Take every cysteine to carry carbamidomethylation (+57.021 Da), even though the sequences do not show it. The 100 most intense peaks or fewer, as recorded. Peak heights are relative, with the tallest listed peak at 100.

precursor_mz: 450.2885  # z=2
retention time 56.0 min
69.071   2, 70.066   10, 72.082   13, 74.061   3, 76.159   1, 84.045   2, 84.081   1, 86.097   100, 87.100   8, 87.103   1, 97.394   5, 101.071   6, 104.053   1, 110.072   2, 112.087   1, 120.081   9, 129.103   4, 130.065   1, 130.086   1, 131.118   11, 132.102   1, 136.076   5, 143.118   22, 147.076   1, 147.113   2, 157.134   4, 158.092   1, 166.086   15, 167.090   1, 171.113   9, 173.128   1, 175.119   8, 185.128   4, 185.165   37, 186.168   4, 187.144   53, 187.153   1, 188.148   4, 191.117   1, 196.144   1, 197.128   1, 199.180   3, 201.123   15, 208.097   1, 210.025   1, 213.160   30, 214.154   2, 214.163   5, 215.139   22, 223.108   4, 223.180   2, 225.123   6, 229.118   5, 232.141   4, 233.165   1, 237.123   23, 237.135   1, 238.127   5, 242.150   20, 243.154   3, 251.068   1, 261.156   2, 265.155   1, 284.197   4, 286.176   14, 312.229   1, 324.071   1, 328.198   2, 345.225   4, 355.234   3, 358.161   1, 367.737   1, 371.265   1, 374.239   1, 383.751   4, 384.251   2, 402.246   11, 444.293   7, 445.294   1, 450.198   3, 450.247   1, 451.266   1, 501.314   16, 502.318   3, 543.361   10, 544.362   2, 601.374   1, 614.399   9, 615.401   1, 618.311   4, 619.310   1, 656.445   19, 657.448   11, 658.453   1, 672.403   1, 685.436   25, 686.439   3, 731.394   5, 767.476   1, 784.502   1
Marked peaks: 175.119 = y1, 232.141 = y2, 345.225 = y3, 402.246 = y4, 501.314 = y5, 614.399 = y6, 685.436 = y7, 215.139 = b2, 286.176 = b3, 158.092 = y1-17, 328.198 = y3-17, 197.128 = b2-18, 74.061 = a1, 187.144 = a2, 143.118 = internal GL-28, 157.134 = internal LA-28, 171.113 = internal GL, 185.128 = internal LA, 185.165 = internal IV-28, 213.160 = internal IV, 284.197 = internal AIV, 72.082 = Imm-V, 86.097 = Imm-L/I, 112.087 = Imm-R-17, 87.100 = Imm-L/I iso1, 186.168 = internal IV-28 iso1, 188.148 = a2 iso1, 214.163 = internal IV iso1, 502.318 = y5 iso1, 615.401 = y6 iso1, 686.439 = y7 iso1
Potential peptides:
1. TLAIVGLGR 0.99
Molecular formula: C40H74N12O11
Error: +2.7 ppm
Matched intensity: 61%
Backbone bonds with an ion: 7 of 8
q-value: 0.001
Source protein: D-3-phosphoglycerate dehydrogenase (PLOB_00007230, A0ABN8QJ73)
Species: Porites lobata
Precursor neutral mass: 898.562 Da

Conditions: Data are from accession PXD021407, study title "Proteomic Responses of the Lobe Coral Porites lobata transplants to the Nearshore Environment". The sample under study is from Porites lobata. Experimental condition: material: coral fragment; extract: host S9 post-mitochondrial protein fraction, tryptic digest. Digestion protease: trypsin. Fragmentation: HCD; instrument: Q Exactive.